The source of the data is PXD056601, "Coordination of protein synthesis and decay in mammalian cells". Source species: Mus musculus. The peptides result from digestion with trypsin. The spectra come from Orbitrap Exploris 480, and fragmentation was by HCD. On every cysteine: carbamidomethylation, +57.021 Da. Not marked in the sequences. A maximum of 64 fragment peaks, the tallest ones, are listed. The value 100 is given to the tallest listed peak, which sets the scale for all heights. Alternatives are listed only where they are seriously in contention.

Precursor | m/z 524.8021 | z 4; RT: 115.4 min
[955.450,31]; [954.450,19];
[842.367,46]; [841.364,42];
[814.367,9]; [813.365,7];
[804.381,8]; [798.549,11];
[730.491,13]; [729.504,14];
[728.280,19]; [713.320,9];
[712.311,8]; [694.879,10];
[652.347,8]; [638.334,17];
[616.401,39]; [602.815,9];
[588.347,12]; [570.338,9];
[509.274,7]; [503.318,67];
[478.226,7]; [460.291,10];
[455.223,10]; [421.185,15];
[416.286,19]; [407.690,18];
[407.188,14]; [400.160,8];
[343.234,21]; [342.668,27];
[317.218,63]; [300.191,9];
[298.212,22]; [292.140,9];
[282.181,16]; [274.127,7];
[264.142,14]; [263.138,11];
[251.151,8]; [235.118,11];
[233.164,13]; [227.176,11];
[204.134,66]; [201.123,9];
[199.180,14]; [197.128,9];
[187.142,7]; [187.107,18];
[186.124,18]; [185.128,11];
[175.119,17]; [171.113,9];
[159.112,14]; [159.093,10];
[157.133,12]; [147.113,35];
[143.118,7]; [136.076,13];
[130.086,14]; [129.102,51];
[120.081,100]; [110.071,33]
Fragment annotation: none made
Top hit: unknown
Observed mass: 2095.179 Da